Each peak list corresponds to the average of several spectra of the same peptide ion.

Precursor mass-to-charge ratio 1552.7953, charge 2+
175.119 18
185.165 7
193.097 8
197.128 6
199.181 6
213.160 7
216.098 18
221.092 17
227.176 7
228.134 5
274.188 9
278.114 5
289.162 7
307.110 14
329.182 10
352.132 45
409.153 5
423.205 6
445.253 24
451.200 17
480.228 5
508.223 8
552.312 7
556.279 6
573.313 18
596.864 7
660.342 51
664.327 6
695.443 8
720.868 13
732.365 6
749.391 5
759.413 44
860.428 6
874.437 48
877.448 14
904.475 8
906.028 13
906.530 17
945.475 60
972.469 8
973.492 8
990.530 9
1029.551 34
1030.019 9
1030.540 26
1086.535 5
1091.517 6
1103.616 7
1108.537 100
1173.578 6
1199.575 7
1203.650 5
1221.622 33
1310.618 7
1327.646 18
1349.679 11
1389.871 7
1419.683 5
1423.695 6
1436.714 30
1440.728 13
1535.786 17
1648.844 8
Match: GYMVGP[+15.9949]NGPVNLQIIVSQLYADVSQGNVR (confidence 0.45); else GYMVGPNGP[+15.9949]VNLQIIVSQLYADVSQGNVR (confidence 0.45); else GYM[+15.9949]VGPNGPVNLQIIVSQLYADVSQGNVR (confidence 0.10)
The peaks do not settle the modification site.
Protein match: Uncharacterized lipoprotein YajG (yajG, P0ADA5)
Protein positions: 92-120
Peak labels (top candidate):
175.119 18 y1
185.165 7 internal-IV-CO
193.097 8 a2
197.128 6 internal-PV
199.181 6 internal-II-CO
213.160 7 internal-IV
216.098 18 internal-SQ
221.092 17 b2
227.176 7 internal-II
228.134 5 internal-NL
274.188 9 y2
278.114 5 ?
289.162 7 ?
307.110 14 ?
329.182 10 internal-SQL
352.132 45 b3
409.153 5 ?
423.205 6 a4
445.253 24 y4
451.200 17 b4
480.228 5 a5
508.223 8 b5
552.312 7 internal-PVNLQ
556.279 6 y5-NH3
573.313 18 y5
596.864 7 ?
660.342 51 y6
664.327 6 ?
695.443 8 ?
720.868 13 ?
732.365 6 ?
749.391 5 ?
759.413 44 y7
860.428 6 ?
874.437 48 y8
877.448 14 ?
904.475 8 ?
906.028 13 ?
906.530 17 ?
945.475 60 y9
972.469 8 ?
973.492 8 ?
990.530 9 ?
1029.551 34 ?
1030.019 9 ?
1030.540 26 ?
1086.535 5 ?
1091.517 6 y10-NH3
1103.616 7 ?
1108.537 100 y10
1173.578 6 ?
1199.575 7 ?
1203.650 5 ?
1221.622 33 y11
1310.618 7 ?
1327.646 18 ?
1349.679 11 y12
1389.871 7 ?
1419.683 5 y13-NH3
1423.695 6 ?
1436.714 30 y13
1440.728 13 ?
1535.786 17 y14
1648.844 8 ?

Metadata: The sample was sourced from Escherichia coli. Peptide fragmentation: HCD.